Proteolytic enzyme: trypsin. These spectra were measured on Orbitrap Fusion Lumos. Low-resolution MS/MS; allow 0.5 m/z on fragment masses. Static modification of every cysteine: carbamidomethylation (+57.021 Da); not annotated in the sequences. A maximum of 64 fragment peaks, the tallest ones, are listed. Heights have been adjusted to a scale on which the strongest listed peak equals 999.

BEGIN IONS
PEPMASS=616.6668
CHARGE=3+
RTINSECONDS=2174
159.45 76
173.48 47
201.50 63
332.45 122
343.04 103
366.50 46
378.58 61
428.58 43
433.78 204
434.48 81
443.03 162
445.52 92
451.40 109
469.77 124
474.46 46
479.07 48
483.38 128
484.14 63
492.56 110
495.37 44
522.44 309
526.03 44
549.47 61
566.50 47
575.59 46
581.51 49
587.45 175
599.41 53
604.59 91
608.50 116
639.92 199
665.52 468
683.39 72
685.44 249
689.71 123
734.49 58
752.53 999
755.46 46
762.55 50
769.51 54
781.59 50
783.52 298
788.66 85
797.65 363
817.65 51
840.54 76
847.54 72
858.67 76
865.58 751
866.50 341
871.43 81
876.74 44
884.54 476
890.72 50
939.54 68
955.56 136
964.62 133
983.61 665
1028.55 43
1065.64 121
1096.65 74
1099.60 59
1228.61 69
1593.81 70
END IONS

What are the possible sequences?
SDDRIPVTVLSGYLGAGK
ID confidence: 99%
Alternative assignments: none found

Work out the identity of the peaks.
332.45 [y_4]; 445.52 [y_5]; 608.50 [y_6]; 665.52 [y_7]; 752.53 [y_8]; 865.58 [y_9]; 964.62 [y_10]; 1065.64 [y_11]; 587.45 [b_5]; 343.04 [b_6²⁺]; 783.52 [b_7]; 884.54 [b_8]; 443.03 [b_8²⁺]; 983.61 [b_9]; 492.56 [b_9²⁺]; 1096.65 [b_10]; 734.49 [y_8-H2O]; 847.54 [y_9-H2O]; 866.50 [y_9 M+1]

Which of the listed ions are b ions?
b5, b6, b7, b8, b9 and b10.

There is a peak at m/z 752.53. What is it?
For m/z 752.53, the assignment is y_8: the last 8 residues (SGYLGAGK), charge 1+.